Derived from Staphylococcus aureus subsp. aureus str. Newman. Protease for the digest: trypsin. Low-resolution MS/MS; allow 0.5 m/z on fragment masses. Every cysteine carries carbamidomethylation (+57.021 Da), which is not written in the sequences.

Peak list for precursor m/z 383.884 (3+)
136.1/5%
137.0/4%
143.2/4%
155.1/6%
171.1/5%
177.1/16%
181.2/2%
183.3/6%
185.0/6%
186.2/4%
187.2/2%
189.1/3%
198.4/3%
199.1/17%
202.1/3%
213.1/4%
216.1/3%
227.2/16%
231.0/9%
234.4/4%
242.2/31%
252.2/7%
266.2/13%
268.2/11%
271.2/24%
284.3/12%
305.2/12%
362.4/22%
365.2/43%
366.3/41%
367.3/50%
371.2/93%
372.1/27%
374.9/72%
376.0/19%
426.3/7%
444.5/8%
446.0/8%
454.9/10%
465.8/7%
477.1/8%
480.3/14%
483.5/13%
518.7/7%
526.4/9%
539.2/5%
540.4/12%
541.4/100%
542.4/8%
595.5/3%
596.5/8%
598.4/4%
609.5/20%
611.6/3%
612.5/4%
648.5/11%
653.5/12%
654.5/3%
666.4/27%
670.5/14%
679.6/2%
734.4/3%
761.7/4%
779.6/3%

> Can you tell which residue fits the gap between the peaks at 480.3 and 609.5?
Measured gap 129.2 versus residue mass 129.0: a match to glutamate (E).

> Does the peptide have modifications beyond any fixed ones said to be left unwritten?
Yes: a heavy SILAC label on K1 and a heavy SILAC label on R10.

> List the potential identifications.
K[Label:13C(6)15N(2)]FVPEGIEGR[Label:13C(6)15N(4)]
Estimated confidence: almost certain

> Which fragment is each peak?
* 242.2 = y2+
* 371.2 = y3+
* 541.4 = y5+
* 271.2 = y5++
* 670.5 = y6+
* 284.3 = b2+
* 480.3 = b4+
* 609.5 = b5+
* 305.2 = b5++
* 666.4 = b6+
* 779.6 = b7+
* 454.9 = b8++
* 483.5 = b9++
* 266.2 = b2-H2O+
* 365.2 = b3-H2O+
* 648.5 = b6-H2O+
* 446.0 = b8-H2O++
* 372.1 = y3+ 13C
* 542.4 = y5+ 13C